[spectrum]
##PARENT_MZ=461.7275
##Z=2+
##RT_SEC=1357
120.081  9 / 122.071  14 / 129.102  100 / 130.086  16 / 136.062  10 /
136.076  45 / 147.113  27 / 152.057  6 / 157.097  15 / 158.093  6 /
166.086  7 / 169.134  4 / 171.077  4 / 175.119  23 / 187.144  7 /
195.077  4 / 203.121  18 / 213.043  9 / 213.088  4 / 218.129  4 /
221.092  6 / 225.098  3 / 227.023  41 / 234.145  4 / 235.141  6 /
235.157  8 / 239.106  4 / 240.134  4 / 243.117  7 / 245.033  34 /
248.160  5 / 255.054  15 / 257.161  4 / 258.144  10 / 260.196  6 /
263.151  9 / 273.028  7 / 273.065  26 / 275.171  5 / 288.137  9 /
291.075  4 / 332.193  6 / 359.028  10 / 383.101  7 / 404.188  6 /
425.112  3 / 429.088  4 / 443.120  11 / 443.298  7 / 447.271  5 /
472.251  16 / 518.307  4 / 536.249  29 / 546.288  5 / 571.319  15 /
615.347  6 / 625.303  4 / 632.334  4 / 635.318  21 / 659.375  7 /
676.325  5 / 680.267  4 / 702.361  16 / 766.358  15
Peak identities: 147.113 [y1], 275.171 [y2], 332.193 [y3], 536.249 [y5], 635.318 [y6], 766.358 [y7], 157.097 [b2], 288.137 [b3], 130.086 [y1-17], 257.161 [y2-18], 258.144 [y2-17], 472.251 [y5-64], 571.319 [y6-64], 702.361 [y7-64], 129.102 [a2]
Call: GVMVGM(ox)GQK
Match confidence: 0.99
Molecular formula: C37H67N11O12S2
Mass error: -0.8 ppm
Bonds covered: 6 of 8
Stretches of unproven order: G1-V2, G5-M6

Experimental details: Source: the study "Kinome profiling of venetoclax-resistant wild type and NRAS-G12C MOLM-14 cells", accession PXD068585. The specimen is from Homo sapiens. Conditions of this sample: strain: MOLM-14; material: cells; genotype: NRAS G12C; extract: multiplexed kinase inhibitor bead enrichment. Protease used: trypsin. Instrument used: Q Exactive HF. Fragmentation used: HCD.